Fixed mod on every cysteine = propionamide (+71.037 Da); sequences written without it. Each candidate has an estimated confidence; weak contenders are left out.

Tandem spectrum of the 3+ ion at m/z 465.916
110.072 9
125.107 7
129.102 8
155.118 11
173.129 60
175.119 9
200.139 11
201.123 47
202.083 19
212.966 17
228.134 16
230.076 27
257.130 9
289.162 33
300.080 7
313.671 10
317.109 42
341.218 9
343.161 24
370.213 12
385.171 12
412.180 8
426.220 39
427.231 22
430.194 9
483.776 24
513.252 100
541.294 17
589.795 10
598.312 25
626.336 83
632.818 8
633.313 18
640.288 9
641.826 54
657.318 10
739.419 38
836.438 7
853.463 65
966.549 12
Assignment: LSNDLNLLSHGGR - 0.99
Molecular formula: C58H98N20O20
Calculated mass: 1394.7266 Da
Matched intensity: 93%
Backbone bonds with an ion: 11 of 12
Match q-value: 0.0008
What each peak is:
110.072 → imm H
173.129 → a(2)
175.119 → y(1)
200.139 → LN-CO internal
201.123 → b(2)
202.083 → SN internal
228.134 → LN internal
230.076 → ND internal
257.130 → y(5) 2+
289.162 → y(3)
313.671 → y(6) 2+
317.109 → SND internal
341.218 → LNL internal
343.161 → NDL internal
370.213 → y(7) 2+
412.180 → b(4)-H2O
426.220 → y(4)
427.231 → y(8) 2+
430.194 → b(4)
483.776 → y(9) 2+
513.252 → y(5)
541.294 → y(10) 2+
589.795 → y(11)-NH3 2+
598.312 → y(11) 2+
626.336 → y(6)
632.818 → y(12)-H2O 2+
633.313 → y(12)-NH3 2+
640.288 → b(6)-NH3
641.826 → y(12) 2+
657.318 → b(6)
739.419 → y(7)
836.438 → y(8)-NH3
853.463 → y(8)
966.549 → y(9)

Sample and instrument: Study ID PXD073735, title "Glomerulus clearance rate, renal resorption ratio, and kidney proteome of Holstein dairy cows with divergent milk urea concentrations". Organism of origin: Bos taurus. The sample: strain: German Holstein; material: kidney cortex and medulla; medium: total mixed ration, 15% crude protein. The digestion used trypsin. Spectra from Q Exactive HF.